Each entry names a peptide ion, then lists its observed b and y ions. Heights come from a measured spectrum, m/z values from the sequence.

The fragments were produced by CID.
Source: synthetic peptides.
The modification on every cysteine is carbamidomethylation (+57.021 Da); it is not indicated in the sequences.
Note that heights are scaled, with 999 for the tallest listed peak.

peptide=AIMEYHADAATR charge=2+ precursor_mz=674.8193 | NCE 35
276.167[20] <y2>
316.169[30] <b3>
347.204[40] <y3>
371.186[60] <y7²⁺>
418.241[310] <y4>
445.212[90] <b4>
452.717[140] <y8²⁺>
517.239[110] <y9²⁺>
533.268[190] <y5>
582.759[819] <y10²⁺>
587.763[20] <b11²⁺>
604.305[440] <y6>
608.275[70] <b5>
639.301[90] <y11²⁺>
741.364[649] <y7>
745.334[180] <b6>
816.371[120] <b7>
904.427[999] <y8>
931.398[230] <b8>
1002.435[50] <b9>
1033.470[200] <y9>
1073.472[40] <b10>
1164.510[180] <y10>
1174.520[20] <b11>

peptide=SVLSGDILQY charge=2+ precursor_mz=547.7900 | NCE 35
182.081[380] <y1>
187.108[70] <b2>
300.192[100] <b3>
310.140[260] <y2>
387.224[90] <b4>
423.224[320] <y3>
444.245[30] <b5>
536.308[260] <y4>
559.272[180] <b6>
651.335[40] <y5>
672.356[340] <b7>
708.356[100] <y6>
785.440[350] <b8>
795.388[220] <y7>
908.472[140] <y8>
913.499[999] <b9>

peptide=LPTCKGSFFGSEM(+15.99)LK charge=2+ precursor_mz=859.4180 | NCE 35
407.232[20] <y3>
472.222[30] <b4>
487.736[40] <y8²⁺>
536.275[20] <y4>
600.317[120] <b5>
623.307[30] <y5>
656.306[10] <b12²⁺>
657.339[20] <b6>
680.328[60] <y6>
703.826[100] <y12²⁺>
729.823[30] <b13²⁺>
744.371[80] <b7>
754.350[140] <y13²⁺>
786.365[50] <b14²⁺>
802.876[150] <y14²⁺>
827.397[999] <y7>
891.439[40] <b8>
974.465[40] <y8>
1038.508[50] <b9>
1061.497[40] <y9>
1095.529[20] <b10>
1118.519[170] <y10>
1182.561[20] <b11>
1246.614[50] <y11>
1311.604[30] <b12>
1406.644[40] <y12>
1458.639[20] <b13>
1507.692[30] <y13>

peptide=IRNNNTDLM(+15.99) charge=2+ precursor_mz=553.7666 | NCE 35
166.053[285] <y1>
270.192[71] <b2>
279.137[416] <y2>
357.188[24] <b6²⁺>
394.164[155] <y3>
414.702[36] <b7²⁺>
471.244[95] <b8²⁺>
495.212[285] <y4>
497.225[107] <y8²⁺>
498.278[71] <b4>
609.255[24] <y5>
612.321[297] <b5>
713.369[309] <b6>
723.298[24] <y6>
828.396[535] <b7>
837.341[83] <y7>
941.480[999] <b8>
993.442[12] <y8>

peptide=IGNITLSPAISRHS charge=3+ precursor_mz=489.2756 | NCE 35
171.113[118] <b2>
200.109[59] <y3²⁺>
285.156[314] <b3>
384.212[627] <y7²⁺>
398.240[333] <b4>
399.210[98] <y3>
427.728[333] <y8²⁺>
499.287[39] <b5>
591.336[470] <y11²⁺>
599.326[59] <y5>
612.372[39] <b6>
648.357[960] <y12²⁺>
670.363[20] <y6>
676.868[999] <y13²⁺>
680.888[59] <b13²⁺>
767.416[118] <y7>
854.448[59] <y8>

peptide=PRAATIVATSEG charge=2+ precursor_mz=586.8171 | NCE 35
205.082[82] <y2>
254.161[51] <b2>
292.114[227] <y3>
325.198[21] <b3>
355.221[62] <b7²⁺>
390.740[124] <b8²⁺>
393.162[216] <y4>
396.235[82] <b4>
441.264[258] <b9²⁺>
464.199[340] <y5>
484.780[175] <b10²⁺>
497.283[113] <b5>
538.291[31] <y11²⁺>
549.301[989] <b11²⁺>
563.267[216] <y6>
610.367[371] <b6>
676.351[31] <y7>
709.436[999] <b7>
777.399[21] <y8>
780.473[844] <b8>
881.520[628] <b9>
968.552[278] <b10>

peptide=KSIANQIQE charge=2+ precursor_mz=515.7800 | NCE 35
148.060[113] <y1>
200.631[84] <b4²⁺>
257.653[338] <b5²⁺>
276.119[422] <y2>
321.682[28] <b6²⁺>
329.218[169] <b3>
378.224[155] <b7²⁺>
389.203[113] <y3>
400.255[197] <b4>
442.253[859] <b8²⁺>
631.305[141] <y5>
642.357[267] <b6>
702.342[155] <y6>
755.441[999] <b7>
815.426[14] <y7>
883.500[830] <b8>